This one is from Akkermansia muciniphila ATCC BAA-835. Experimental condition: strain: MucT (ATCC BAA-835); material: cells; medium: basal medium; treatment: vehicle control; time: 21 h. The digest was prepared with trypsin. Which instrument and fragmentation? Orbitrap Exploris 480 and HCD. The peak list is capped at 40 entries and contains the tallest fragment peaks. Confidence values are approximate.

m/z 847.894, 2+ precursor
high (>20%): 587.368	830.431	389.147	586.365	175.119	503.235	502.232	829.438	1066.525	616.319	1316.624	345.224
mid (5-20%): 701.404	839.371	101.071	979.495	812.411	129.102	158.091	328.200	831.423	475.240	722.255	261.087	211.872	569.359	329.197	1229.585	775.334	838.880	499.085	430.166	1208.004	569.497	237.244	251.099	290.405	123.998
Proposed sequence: GGTYSYSYDNIGNRK
How sure: good
Modified residues: none
Elemental formula: C73H107N21O26
Calculated mass: 1693.7696 Da
Intensity explained: 29%
Bonds covered: 6 of 14
Protein's organism: Akkermansia muciniphila
Residues whose order the peaks leave open: G1-Y4, Y8-D9, I11-K15
Ion assignments: 129.102 y1-H2O, 587.368 y5, 701.404 y6, 838.880 p-H2O++, 839.371 p-NH3++, 979.495 y8, 1066.525 y9, 1229.585 y10, 1316.624 y11